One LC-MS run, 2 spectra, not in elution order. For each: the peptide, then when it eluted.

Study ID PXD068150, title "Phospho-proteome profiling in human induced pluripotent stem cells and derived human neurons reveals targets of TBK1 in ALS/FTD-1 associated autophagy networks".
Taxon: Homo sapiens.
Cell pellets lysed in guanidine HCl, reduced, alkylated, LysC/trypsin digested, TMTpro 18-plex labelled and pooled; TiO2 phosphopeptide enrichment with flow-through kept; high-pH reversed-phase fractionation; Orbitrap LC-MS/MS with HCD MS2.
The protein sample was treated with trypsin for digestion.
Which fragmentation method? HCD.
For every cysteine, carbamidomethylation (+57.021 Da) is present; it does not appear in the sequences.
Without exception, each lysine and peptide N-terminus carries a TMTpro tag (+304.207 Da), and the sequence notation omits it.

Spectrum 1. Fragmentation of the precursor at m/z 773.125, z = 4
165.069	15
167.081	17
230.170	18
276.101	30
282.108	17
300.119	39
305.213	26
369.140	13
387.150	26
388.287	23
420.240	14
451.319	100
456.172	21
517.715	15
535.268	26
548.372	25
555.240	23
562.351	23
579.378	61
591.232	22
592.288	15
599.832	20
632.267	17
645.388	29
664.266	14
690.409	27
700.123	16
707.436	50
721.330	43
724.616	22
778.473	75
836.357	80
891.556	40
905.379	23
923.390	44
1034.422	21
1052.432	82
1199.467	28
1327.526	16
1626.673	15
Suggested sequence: DDGEDSEM[Oxidation]QVEAPSDSSVIAQQK
Assignment confidence: 99%
Other contenders: none found
Peak identities: 276.101 (internal-M[Oxidation]Q), 282.108 (internal-PSD-H2O), 300.119 (internal-PSD), 305.213 (intact tag), 387.150 (internal-PSDS), 420.240 (b1), 451.319 (y1), 535.268 (b2), 562.351 (y2-NH3), 579.378 (y2), 592.288 (b3), 690.409 (y3-NH3), 707.436 (y3), 721.330 (b4), 778.473 (y4), 836.357 (b5), 891.556 (y5), 905.379 (b6-H2O), 923.390 (b6), 1034.422 (b7-H2O), 1052.432 (b7), 1199.467 (b8), 1327.526 (b9), 1626.673 (b12)
Elution time: 134.6 minutes

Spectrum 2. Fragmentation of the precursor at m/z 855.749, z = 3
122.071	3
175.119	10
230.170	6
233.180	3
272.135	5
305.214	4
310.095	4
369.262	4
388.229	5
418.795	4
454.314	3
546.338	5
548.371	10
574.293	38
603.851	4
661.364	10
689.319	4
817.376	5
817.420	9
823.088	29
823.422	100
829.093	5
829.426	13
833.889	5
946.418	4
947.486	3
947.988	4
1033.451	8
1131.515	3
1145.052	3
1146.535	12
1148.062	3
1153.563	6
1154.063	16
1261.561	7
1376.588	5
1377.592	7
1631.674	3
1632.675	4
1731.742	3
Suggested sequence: KVAS[Phospho]DDDISEQDGEVNR
Assignment confidence: 99%
Other contenders: none found
Peak identities: 175.119 (y1), 272.135 (y2-NH3), 305.214 (intact tag), 369.262 (b1++), 388.229 (y3), 418.795 (b2++), 454.314 (b3++), 546.338 (b5-H3PO4++), 574.293 (y5), 603.851 (b6-H3PO4++), 661.364 (b7-H3PO4++), 689.319 (y6), 817.376 (y7), 823.088 (parent-H3PO4+++), 946.418 (y8), 947.486 (b12-H3PO4++), 947.988 (b12-H3PO4++ isotope), 1033.451 (y9), 1146.535 (y10), 1261.561 (y11), 1376.588 (y12), 1377.592 (y12 isotope), 1631.674 (y15-H3PO4), 1632.675 (y15-H3PO4 isotope)
Elution time: 115.2 minutes